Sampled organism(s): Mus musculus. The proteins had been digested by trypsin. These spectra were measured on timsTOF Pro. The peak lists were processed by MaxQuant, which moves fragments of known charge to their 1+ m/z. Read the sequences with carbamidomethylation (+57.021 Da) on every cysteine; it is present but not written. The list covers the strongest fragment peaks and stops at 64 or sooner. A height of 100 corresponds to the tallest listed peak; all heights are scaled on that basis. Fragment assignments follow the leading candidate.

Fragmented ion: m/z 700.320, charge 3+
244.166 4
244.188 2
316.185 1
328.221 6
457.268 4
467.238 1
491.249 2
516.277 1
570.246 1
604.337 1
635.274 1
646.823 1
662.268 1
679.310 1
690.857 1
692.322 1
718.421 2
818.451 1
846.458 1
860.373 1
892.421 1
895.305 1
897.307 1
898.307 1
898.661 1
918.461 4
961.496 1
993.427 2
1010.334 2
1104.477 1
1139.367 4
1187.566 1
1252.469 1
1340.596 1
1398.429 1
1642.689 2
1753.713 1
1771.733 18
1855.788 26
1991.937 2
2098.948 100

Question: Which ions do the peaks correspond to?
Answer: [(244.166, "y2 +PK"), (860.373, "y7"), (1642.689, "y13"), (1771.733, "y14 +E"), (993.427, "y15^2+ +K(+86.04)"), (328.221, "b2 +LK(+86.04)"), (457.268, "b3 +E"), (604.337, "b4 +F"), (846.458, "b6 +LE"), (961.496, "b7 +D"), (1855.788, "b14"), (1753.713, "y14-18"), (2098.948, "p"), (491.249, "int(K(+86.04)EF)")]

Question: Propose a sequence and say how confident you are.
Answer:
* LK(+86.04)EFLEDYDDDRDDPK 90%